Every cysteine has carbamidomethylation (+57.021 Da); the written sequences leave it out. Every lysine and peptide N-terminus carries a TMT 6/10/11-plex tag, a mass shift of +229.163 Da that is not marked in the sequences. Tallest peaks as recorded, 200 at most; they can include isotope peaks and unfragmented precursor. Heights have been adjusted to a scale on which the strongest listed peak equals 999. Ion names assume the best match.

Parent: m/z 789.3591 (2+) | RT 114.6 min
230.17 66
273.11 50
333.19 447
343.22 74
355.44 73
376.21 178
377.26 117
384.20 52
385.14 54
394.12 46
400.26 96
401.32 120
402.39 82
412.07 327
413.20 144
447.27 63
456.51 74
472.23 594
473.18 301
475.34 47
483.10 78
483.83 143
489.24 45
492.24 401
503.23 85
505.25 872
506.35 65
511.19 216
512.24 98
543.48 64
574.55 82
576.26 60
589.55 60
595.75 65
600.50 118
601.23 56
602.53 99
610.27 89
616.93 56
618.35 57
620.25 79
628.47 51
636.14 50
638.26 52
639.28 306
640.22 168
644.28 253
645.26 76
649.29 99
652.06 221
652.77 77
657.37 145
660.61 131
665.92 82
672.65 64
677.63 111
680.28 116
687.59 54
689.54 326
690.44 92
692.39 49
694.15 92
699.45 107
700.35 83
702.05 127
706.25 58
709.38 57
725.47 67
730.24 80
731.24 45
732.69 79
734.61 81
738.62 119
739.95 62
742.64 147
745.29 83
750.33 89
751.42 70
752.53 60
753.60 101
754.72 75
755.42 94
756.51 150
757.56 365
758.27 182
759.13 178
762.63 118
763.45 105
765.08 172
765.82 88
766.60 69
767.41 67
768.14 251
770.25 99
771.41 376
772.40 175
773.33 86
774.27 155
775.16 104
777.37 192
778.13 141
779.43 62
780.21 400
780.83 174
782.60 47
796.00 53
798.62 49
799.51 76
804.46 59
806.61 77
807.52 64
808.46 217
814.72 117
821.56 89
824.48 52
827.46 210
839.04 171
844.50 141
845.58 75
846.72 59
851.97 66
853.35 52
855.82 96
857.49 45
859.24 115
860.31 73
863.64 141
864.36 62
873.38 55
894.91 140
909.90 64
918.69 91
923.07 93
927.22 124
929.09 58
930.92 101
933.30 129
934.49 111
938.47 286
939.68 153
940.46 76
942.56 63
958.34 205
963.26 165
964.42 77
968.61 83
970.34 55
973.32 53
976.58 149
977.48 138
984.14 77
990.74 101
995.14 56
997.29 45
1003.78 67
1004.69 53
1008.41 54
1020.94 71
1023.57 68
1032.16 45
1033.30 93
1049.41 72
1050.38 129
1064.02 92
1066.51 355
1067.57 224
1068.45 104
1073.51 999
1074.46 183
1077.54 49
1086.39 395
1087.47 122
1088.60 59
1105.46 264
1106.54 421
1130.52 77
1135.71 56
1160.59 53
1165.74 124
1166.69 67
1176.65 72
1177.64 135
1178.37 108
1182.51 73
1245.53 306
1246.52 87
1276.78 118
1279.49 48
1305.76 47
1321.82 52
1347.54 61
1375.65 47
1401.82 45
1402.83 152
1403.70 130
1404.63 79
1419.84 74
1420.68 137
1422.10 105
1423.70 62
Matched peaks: 333.19 y3, 376.21 y7^2+, 377.26 b1, 492.24 b2, 505.25 y5, 506.35 y5 isotope, 620.25 y6, 680.28 b4, 780.21 precursor-H2O^2+, 799.51 a5, 827.46 b5, 1073.51 b7, 1074.46 b7 isotope, 1086.39 y10, 1087.47 y10 isotope, 1130.52 b8, 1245.53 b9, 1246.52 b9 isotope, 1375.65 a11
Potential peptides:
#1 FDSTFMN[Deamidated]GDSAR [very strong, 99%]
Formula: C64[13C]4H101N16[15N]O24S
Precursor error: +0.4 ppm
Explained intensity: 21%
Bonds covered: 8 of 11
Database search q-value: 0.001

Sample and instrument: Species of origin: Homo sapiens. The peptides come from proteins digested with trypsin. Which instrument and fragmentation? Orbitrap Fusion and CID. Fragment tolerance: 0.5 m/z.